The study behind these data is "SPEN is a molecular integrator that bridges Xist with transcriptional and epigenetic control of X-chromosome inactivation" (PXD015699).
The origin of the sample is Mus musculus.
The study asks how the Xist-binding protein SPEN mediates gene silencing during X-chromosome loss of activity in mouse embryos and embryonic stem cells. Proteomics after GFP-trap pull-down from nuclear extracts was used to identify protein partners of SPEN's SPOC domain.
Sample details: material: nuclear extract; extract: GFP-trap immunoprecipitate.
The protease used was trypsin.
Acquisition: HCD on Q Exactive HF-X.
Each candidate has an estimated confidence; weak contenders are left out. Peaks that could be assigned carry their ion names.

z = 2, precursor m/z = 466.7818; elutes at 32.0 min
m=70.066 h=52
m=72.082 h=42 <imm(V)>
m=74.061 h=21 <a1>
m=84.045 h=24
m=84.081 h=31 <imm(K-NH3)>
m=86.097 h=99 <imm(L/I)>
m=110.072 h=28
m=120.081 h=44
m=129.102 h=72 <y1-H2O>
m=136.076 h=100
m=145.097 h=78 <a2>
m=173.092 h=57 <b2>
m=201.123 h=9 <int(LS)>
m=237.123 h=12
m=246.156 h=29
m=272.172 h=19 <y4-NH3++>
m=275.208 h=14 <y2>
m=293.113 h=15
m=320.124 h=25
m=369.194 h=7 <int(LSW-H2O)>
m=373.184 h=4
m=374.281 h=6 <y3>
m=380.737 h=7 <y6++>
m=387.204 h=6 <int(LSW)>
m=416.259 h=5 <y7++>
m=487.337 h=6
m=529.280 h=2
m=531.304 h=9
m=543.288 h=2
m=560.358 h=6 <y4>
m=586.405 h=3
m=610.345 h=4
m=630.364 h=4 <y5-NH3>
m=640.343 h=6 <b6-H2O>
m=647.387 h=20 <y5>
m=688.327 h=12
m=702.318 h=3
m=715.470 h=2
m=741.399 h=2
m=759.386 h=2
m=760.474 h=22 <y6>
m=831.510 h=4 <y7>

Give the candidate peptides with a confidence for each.
#1 TALSWVKK (confident)

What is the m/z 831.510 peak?
m/z 831.510 is assigned as y7, that is, the last 7 residues (ALSWVKK), charge 1+.

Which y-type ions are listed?
y2, y3, y4, y5, y6 and y7.

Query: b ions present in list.
b2.

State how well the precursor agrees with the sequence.
The calculated value is m/z 466.7818, and the resulting error is -0.1 ppm.